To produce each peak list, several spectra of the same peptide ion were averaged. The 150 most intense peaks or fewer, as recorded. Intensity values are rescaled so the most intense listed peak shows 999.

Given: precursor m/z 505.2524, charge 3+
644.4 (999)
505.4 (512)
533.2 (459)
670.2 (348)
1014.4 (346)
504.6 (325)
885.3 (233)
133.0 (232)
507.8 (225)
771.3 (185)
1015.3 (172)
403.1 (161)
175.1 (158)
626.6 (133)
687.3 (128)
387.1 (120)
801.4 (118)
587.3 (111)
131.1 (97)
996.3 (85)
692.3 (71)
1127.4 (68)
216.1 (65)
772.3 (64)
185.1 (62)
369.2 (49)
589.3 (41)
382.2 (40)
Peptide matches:
1. LIC(+57.02)LENTHGNTGGK: 0.99
Backbone bonds with an ion: 8 of 13
Matched peaks:
mz,ion
131.1,y3^2
533.2,y6
670.2,y7
771.3,y8
885.3,y9
1014.4,y10
507.8,y10^2
1127.4,y11
644.4,y12^2
387.1,b3
996.3,y10-H2O
369.2,b3-H2O
772.3,y8 iso1
1015.3,y10 iso1

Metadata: The sample was sourced from Zea mays. Peptides were fragmented with HCD. Fragment masses are of low resolution, good to about 0.5 m/z.